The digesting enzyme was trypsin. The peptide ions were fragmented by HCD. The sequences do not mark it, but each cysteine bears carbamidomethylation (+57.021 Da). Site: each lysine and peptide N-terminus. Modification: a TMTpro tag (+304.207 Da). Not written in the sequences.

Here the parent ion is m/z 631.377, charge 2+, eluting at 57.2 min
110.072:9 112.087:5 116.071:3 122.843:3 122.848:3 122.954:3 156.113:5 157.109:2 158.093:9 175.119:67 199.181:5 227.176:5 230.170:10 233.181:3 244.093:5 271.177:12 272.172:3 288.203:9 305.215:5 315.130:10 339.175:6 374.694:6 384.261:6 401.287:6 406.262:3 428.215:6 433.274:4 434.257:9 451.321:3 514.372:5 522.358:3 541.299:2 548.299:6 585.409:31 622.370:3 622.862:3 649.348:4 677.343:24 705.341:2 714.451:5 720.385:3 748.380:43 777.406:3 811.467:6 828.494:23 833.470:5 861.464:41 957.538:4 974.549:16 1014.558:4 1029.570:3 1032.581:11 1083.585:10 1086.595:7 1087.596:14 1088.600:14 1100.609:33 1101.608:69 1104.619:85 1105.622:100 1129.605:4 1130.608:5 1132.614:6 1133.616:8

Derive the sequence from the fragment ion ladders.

Precursor neutral mass is 1260.739 Da (m/z 631.377, charge state 2+).

Starting from water plus a proton (19.018), the y series reads from the C-terminus:
y1 175.119: +156.101 = R
y2 288.203: +113.084 = L/I
y3 401.287: +113.084 = L/I
y4 514.372: +113.085 = L/I
y5 585.409: +71.037 = A
y6 714.451: +129.042 = E
y7 828.494: +114.043 = N
Mass difference, last y ion to MH+: 433.25 = E with the terminal +304.21

b series, read from the N-terminus, starting from a proton (1.007):
b1 434.257: +433.250 = E with the terminal +304.21
b2 548.299: +114.042 = N
b3 677.343: +129.044 = E
b4 748.380: +71.037 = A
b5 861.464: +113.084 = L/I
b6 974.549: +113.085 = L/I
Step from the final b ion to the whole peptide (MH+ - H2O): 269.19 = a gap, perhaps L/I + R

ENEALLLR, calculated mass 1260.736 Da, is the peptide that was matched. The steps do not tell L from I, so the letters chosen there are not shown by the ladders.

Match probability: 0.99
Matched peaks: y1 175.12 | b4 748.38 | b5 861.46 | y5 585.41 | b3 677.34 | y7 828.49 | b6 974.55 | y2-NH3 271.18 | int NEA 315.13 | y2 288.20 | b1 434.26 | y1-NH3 158.09 | y3 401.29 | b2 548.30 | y7-NH3 811.47 | int NEAL 428.22 | y3-NH3 384.26 | whole tag 305.22 | int NE 244.09 | a5 833.47 | y4 514.37 | int LL-CO 199.18 | imm R-NH3 112.09 | y6 714.45 | int LL 227.18 | a3 649.35 | a4 720.39 | precursor-H2O++ 622.37 | precursor-NH3++ 622.86 | a1 406.26 | y1-H2O 157.11